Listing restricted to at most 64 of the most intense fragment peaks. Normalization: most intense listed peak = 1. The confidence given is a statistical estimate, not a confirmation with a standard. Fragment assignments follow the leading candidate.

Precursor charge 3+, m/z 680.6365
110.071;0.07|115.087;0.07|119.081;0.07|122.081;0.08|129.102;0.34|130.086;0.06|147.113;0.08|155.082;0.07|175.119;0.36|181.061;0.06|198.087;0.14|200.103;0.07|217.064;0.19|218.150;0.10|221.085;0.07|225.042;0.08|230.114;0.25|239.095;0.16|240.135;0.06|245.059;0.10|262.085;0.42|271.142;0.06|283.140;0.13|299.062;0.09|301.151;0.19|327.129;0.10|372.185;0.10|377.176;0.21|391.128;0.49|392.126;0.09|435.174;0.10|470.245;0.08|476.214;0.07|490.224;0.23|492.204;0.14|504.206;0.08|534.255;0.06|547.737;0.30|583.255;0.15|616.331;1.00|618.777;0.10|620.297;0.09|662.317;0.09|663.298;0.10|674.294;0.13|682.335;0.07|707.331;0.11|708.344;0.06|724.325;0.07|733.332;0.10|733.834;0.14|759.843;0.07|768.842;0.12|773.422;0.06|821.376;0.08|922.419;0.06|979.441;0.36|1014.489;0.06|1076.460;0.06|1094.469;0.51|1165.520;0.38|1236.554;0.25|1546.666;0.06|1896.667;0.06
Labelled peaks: y1 +R (175.119); y3 +SD (377.176); y4 +D (492.204); y5 +K (620.297); y6 +S (707.331); y7 +N (821.376); y8 +T (922.419); y9 +G (979.441); y9^2 (490.224); y10 +N(deam) (1094.469); y10^2 (547.737); y11^2 +A (583.255); y12 +A (1236.554); y12^2 (618.777); y14^2 +TQ (733.332); y15^2 +A (768.842); b2 +M(ox)N (262.085); b3 +E (391.128); b4 +L (504.206); y10-H2O (1076.460); y13-NH3^2 (674.294); y14-H2O^2 (724.325); y15-H2O^2 (759.843); b2-CH4SO (198.087); b2-NH3 (245.059); b3-CH4SO (327.129); a4 (476.214); QA internal (200.103); TQ internal (230.114); ATQ-H2O internal (283.140); ATQ internal (301.151); ATQA internal (372.185); y14^2 13C (733.834)
Suggested sequence: M(ox)NELATQAAN(deam)GTNSKDSDR
ID confidence: near certain
Formula: C78H130N26O36S
Calculated mass: 2038.8862 Da
Error: +0.7 ppm
Intensity explained: 59%
Cleavages seen: 15 of 18
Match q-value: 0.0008

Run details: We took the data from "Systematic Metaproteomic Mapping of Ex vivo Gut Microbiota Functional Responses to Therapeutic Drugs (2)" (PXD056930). Conditions of this sample: organism: human gut metagenome; material: feces (ex vivo cultured gut microbiota). Peptides were produced with trypsin as the protease. The instrument was Orbitrap Exploris 480, and the fragmentation method was HCD.